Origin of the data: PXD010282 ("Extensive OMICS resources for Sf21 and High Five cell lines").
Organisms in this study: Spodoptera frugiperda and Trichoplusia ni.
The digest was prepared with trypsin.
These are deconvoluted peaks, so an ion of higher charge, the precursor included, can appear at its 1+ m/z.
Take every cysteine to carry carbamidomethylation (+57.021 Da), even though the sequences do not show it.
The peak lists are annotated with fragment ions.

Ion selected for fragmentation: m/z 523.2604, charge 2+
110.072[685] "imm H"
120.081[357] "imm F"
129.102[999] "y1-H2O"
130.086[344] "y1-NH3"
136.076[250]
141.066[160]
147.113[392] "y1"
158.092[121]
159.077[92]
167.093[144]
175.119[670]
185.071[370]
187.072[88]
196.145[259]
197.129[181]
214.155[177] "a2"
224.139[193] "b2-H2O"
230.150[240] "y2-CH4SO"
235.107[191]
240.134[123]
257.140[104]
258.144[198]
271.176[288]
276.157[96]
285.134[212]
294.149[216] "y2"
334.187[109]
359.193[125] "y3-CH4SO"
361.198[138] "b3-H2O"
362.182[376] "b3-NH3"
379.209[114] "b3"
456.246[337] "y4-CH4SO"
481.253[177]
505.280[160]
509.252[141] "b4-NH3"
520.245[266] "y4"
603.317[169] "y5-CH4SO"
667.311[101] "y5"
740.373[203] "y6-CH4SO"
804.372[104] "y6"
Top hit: QLHFPEM[Oxidation]K
Estimated probability: 99%
Mods: oxidation on M7
Formula: C47H72N12O13S
Theoretical neutral mass: 1044.5063 Da
Share of listed intensity explained: 59%
Order not fixed by the main ion series: Q1-L2, P5-E6